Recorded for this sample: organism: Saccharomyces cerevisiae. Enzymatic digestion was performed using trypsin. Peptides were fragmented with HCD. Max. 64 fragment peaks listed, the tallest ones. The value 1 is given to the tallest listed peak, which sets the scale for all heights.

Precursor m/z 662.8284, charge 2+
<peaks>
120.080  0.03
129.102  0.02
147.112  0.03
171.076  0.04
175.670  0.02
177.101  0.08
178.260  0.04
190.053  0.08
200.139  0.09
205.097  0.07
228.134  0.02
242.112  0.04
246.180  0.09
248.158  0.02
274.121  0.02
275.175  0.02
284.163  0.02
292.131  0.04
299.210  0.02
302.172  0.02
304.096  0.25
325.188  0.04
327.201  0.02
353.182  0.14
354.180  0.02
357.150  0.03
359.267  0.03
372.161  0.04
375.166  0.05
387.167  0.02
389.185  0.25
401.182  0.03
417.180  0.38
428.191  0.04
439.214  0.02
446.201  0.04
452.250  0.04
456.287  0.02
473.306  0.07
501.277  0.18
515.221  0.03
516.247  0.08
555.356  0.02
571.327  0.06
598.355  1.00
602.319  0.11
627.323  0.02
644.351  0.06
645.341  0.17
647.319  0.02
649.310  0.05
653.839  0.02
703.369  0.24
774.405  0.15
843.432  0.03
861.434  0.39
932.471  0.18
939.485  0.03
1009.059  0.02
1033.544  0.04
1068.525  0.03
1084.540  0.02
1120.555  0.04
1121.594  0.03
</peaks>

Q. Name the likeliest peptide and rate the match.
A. GFSTASATTPTAGR
Conf.: almost certain, 99%

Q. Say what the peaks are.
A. Imm-F 120.080 | a2 177.101 | b2 205.097 | b3-18 274.121 | b3 292.131 | b4-18 375.166 | b5-18 446.201 | y5 501.277 | y6 602.319 | y7 703.369 | y8 774.405 | y9-18 843.432 | y9 861.434 | y10 932.471 | y11 1033.544 | y12 1120.555

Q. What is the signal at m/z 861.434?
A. Ion: y9. m/z: 861.434. Corresponds to the last 9 residues (SATTPTAGR), charge 1+.

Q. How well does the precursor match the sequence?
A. The error is +0.3 ppm relative to the theoretical m/z of 662.8282.